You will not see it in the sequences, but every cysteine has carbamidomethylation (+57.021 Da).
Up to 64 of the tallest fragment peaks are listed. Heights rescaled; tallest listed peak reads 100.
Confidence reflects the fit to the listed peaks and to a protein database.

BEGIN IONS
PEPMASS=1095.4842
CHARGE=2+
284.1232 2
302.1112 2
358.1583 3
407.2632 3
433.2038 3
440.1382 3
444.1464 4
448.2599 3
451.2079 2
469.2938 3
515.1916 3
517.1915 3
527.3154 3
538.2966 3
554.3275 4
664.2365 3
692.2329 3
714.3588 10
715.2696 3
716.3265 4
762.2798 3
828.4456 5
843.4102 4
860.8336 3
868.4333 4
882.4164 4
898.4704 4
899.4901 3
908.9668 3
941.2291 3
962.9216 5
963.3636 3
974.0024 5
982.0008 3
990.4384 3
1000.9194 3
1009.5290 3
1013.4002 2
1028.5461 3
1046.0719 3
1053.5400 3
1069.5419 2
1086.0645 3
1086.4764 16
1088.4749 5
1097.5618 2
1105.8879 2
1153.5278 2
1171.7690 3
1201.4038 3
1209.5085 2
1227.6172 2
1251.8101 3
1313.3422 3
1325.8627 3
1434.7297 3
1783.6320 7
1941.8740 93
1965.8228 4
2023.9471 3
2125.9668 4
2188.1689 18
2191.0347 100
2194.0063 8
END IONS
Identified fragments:
407.2632: y3
554.3275: y4
714.3588: y5
898.4704: y7
1227.6172: y10
1941.8740: y17
692.2329: b6
963.3636: b9
1009.5290: y8-H2O
962.9216: y17-NH3^2
664.2365: a6
1086.4764: p-H2O^2
515.1916: int(PGCEA)
Top hit: M(ox)TPGCEAEAEAEALCFFIK (90%)
Precursor mass error: +2.7 ppm
Backbone bonds with an ion: 7 of 18
Protein: Fatty acid synthase (Fasn, P19096)
Location: 2348-2366
Protein's organism: Mus musculus

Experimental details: The material is from Mus musculus. Proteins were subjected to digestion with trypsin. MS/MS acquired on timsTOF Pro. Processing: isotope clusters collapsed and converted to charge 1; other peaks left as measured.